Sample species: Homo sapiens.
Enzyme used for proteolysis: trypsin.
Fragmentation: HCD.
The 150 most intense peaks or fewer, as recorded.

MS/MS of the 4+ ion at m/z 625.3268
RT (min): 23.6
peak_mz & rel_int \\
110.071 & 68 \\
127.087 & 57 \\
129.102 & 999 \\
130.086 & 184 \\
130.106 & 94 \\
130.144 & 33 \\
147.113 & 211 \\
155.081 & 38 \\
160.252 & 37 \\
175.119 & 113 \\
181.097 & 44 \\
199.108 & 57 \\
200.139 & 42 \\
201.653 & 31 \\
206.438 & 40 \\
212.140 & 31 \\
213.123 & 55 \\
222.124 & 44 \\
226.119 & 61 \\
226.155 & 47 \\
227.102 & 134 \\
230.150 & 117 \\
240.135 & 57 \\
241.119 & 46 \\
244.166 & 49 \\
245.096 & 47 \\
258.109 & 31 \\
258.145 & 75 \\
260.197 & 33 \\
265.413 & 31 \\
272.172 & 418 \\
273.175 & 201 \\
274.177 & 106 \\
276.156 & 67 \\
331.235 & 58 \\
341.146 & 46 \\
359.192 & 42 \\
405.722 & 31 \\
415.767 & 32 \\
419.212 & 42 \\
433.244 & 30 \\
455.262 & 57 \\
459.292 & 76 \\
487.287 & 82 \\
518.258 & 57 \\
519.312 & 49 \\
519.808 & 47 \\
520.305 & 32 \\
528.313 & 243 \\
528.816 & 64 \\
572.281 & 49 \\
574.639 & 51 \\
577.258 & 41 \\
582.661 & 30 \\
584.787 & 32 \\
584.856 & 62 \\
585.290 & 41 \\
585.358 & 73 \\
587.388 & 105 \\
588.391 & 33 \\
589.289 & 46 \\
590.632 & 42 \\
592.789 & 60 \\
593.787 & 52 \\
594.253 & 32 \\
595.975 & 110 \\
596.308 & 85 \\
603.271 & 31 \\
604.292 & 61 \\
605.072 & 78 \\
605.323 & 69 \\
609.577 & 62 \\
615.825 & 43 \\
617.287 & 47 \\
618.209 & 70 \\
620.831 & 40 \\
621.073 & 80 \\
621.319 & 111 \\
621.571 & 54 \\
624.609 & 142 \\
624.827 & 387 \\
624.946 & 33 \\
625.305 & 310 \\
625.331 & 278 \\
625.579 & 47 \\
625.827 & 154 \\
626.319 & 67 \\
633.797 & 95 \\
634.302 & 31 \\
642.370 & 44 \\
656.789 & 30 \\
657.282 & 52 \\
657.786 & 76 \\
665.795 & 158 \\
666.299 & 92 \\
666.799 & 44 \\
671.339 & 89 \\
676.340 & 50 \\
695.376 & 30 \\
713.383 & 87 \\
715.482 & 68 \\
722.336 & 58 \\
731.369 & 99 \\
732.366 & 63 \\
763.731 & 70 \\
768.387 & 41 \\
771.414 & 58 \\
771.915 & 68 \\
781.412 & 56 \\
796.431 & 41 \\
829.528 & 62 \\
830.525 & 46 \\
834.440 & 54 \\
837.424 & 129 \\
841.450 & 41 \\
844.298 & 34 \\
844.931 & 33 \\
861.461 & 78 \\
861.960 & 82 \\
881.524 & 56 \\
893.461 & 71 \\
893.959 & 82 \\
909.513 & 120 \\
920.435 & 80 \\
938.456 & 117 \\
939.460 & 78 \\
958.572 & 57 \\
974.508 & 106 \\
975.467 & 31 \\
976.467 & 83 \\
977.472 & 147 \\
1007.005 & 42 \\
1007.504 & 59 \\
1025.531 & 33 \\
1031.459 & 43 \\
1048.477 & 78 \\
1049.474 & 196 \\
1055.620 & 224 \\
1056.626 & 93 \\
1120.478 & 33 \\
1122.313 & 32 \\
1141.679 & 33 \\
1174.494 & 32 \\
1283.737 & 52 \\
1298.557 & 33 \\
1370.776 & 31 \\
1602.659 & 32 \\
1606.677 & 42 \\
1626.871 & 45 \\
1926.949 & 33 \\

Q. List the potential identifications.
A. KETKPEPM[+15.9949]EEDLPENKKQALK
ID confidence: near certain

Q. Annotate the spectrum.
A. 129.102 = y1-H2O; 130.086 = y1-NH3; 130.106 = y1-H2O iso1; 147.113 = y1; 230.150 = y4++; 240.135 = b2-H2O; 241.119 = b2-NH3; 258.145 = b2; 260.197 = y2; 331.235 = y3; 341.146 = internal PEN; 359.192 = b3; 405.722 = b7++; 459.292 = y4; 487.287 = b4; 519.312 = y9-H2O++; 519.808 = y9-H2O++ iso1; 528.313 = y9++; 528.816 = y9++ iso1; 584.856 = y10++; 585.358 = y10++ iso1; 587.388 = y5; 588.391 = y5 iso1; 595.975 = y15+++; 596.308 = y15+++ iso1; 618.209 = internal PM[+15.9949]EED; 621.073 = prec-NH3++++; 621.319 = prec-NH3++++ iso1; 621.571 = prec-NH3++++ iso2; 625.331 = prec++++; 625.579 = prec++++ iso1; 642.370 = y11++; 656.789 = b11-H2O++; 657.282 = b11-NH3++; 657.786 = b11-NH3++ iso1; 665.795 = b11++; 666.299 = b11++ iso1; 666.799 = b11++ iso2; 671.339 = y17+++; 695.376 = b6-H2O; 713.383 = b6; 715.482 = y6; 722.336 = b12++; 771.414 = y13++; 771.915 = y13++ iso1; 829.528 = y7; 830.525 = y7 iso1; 844.931 = y14++; 861.461 = y15-CH4SO++; 861.960 = y15-CH4SO++ iso1; 893.461 = y15++; 893.959 = y15++ iso1; 958.572 = y8; 1055.620 = y9; 1056.626 = y9 iso1; 1283.737 = y11

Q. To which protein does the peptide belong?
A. Stress-induced-phosphoprotein 1 (STIP1, P31948), residues 207 to 227.